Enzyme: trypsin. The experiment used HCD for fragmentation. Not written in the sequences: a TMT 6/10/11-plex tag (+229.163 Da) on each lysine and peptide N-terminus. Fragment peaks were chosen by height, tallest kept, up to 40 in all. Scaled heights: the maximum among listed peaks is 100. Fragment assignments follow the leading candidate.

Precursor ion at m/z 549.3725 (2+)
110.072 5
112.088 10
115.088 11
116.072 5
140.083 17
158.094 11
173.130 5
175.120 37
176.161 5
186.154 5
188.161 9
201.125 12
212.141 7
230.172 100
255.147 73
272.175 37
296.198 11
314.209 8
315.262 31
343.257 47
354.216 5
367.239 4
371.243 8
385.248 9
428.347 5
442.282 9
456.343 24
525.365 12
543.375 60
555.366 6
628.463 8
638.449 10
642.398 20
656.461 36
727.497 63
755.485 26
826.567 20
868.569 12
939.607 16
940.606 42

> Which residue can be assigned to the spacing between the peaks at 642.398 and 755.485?
Difference 113.087, in line with leucine or isoleucine (L/I) (residue mass 113.084).

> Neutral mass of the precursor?
Evaluating 2 × (m/z − 1.00728) gives 1096.730 Da.

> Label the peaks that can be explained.
y1 +R (175.120) | y2 +P (272.175) | y3 +V (371.243) | y4 +A (442.282) | y5 +I (555.366) | y6 +S (642.398) | y7 +I (755.485) | b1 +L (343.257) | b2 +I (456.343) | b3 +S (543.375) | b4 +I (656.461) | b5 +A (727.497) | b6 +V (826.567) | y1-NH3 (158.094) | y2-NH3 (255.147) | y3-NH3 (354.216) | b3-H2O (525.365) | b4-H2O (638.449) | a1 (315.262) | a2 (428.347) | a4 (628.463) | internal IS-CO (173.130) | internal IS (201.125) | internal ISI-H2O (296.198) | internal ISI (314.209) | internal ISIA (385.248) | R-NH3 immonium (112.088) | intact tag (230.172)

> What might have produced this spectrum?
LISIAVPR
Conf.: high
Competing matches: none in contention

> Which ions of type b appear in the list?
b1, b2, b3, b4, b5 and b6.

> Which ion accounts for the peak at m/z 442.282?
The signal at m/z 442.282 is annotated y4: the last 4 residues (AVPR), charge 1+.

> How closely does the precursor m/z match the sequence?
Calc. m/z 549.3658, error +12.1 ppm.